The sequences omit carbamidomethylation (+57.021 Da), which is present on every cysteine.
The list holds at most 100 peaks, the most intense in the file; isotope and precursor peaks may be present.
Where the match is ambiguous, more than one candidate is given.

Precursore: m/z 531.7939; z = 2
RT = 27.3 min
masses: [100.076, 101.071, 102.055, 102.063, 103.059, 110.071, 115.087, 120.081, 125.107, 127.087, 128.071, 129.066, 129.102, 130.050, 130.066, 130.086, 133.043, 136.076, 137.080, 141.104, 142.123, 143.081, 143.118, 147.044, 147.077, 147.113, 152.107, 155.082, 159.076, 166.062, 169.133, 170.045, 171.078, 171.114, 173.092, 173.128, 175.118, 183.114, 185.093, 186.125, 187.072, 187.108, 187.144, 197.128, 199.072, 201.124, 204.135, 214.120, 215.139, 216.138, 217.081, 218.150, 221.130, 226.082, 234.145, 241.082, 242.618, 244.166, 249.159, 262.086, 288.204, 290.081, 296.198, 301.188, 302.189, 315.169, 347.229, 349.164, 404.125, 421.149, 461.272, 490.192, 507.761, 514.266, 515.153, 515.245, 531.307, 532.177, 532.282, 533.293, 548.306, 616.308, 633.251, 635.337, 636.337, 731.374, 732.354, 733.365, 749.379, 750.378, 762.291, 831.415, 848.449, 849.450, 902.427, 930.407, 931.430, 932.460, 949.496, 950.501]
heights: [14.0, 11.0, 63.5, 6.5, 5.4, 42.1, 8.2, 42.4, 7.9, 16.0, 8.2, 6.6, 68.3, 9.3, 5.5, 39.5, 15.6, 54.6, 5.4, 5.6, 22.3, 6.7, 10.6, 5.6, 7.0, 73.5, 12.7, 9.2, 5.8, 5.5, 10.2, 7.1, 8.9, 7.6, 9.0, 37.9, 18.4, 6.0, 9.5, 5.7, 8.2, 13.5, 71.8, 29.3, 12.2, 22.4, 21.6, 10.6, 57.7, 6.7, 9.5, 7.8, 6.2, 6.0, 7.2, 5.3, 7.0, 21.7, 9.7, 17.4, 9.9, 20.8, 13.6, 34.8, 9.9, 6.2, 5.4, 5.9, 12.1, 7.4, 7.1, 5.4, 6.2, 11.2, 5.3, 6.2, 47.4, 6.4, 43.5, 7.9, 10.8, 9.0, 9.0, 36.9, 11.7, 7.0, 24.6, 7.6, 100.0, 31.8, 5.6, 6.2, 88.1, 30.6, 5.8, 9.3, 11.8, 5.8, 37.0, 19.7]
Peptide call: LTVNSSNSIK
How sure: secure
Other possibilities: none found
Elemental formula: C44H79N13O17 | Intensity explained: 43% | Bonds covered: 8 of 9 | Protein match: Neural cell adhesion molecule L1-like protein (CHL1, O00533) | Position in protein: 222-231 | Residues whose order the peaks leave open: S8-I9
Matched peaks:
749.379 y7
848.449 y8
147.113 y1
187.144 a2
129.102 y1-H2O
215.139 b2
130.086 y1-NH3
949.496 y9
635.337 y6
750.378 y7 13C
849.450 y8 13C
197.128 b2-H2O
732.354 y7-NH3
950.501 y9 13C
296.198 b3-H2O
636.337 y6 13C
548.306 y5
461.272 y4
731.374 y7-H2O
831.415 y8-NH3
315.169 TVN internal
932.460 y9-NH3
347.229 y3

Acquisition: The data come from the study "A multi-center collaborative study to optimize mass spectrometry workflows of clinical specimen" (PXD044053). The sample derives from Homo sapiens. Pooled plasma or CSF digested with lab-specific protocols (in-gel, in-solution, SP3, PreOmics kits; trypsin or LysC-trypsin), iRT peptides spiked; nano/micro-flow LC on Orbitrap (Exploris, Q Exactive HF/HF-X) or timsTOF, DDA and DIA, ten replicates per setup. Proteolytic enzyme: trypsin. These are HCD spectra.